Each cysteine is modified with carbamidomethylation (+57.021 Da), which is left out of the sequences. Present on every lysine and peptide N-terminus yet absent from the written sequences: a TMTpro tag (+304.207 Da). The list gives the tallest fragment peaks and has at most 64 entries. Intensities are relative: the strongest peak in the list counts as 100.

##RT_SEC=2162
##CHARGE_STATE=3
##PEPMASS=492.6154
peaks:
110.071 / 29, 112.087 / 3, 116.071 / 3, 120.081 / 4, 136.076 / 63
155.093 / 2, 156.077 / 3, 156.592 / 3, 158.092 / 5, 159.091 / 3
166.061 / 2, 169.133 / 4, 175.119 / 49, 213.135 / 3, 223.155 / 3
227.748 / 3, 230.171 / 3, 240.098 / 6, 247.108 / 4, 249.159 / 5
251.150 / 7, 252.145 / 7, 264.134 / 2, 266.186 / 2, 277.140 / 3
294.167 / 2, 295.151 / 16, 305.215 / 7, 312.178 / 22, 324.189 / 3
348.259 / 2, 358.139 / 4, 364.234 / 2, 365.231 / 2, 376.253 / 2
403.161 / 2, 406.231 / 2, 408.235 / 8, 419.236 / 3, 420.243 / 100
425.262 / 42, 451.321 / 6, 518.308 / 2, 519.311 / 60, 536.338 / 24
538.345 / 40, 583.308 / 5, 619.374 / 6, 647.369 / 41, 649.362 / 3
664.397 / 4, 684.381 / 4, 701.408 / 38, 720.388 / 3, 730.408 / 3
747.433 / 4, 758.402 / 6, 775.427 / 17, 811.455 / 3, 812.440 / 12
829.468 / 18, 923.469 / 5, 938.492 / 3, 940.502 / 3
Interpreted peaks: 175.119 -> y1+; 312.178 -> y2+; 156.592 -> y2++; 425.262 -> y3+; 213.135 -> y3++; 538.345 -> y4+; 701.408 -> y5+; 829.468 -> y6+; 420.243 -> b1+; 519.311 -> b2+; 647.369 -> b3+; 775.427 -> b4+; 938.492 -> b5+; 158.092 -> y1-NH3+; 294.167 -> y2-H2O+; 295.151 -> y2-NH3+; 408.235 -> y3-NH3+; 684.381 -> y5-NH3+; 812.440 -> y6-NH3+; 940.502 -> y7-NH3+; 758.402 -> b4-NH3+; 619.374 -> a3+; 747.433 -> a4+; 223.155 -> int(LH-CO); 251.150 -> int(LH); 364.234 -> int(ILH); 110.071 -> immonium H; 112.087 -> immonium R-NH3; 136.076 -> immonium Y; 305.215 -> cleaved tag
Hits:
* DVQQYILHR, probability 99%
PTMs: only the fixed ones
Chemical formula: C60[13C]7H107N17[15N]2O18
Calculated monoisotopic mass: 1474.8217 Da
Share of listed intensity explained: 82%
Bonds covered: 8 of 8
Source protein: Ankyrin repeat domain-containing protein 50 (ANKRD50, Q9ULJ7)
Location: 265-273
Protein's organism: Homo sapiens
Order not fixed by the main ion series: none

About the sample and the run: Taxon: Homo sapiens. The sample: material: cells. Proteolysis was carried out with trypsin. These are HCD spectra.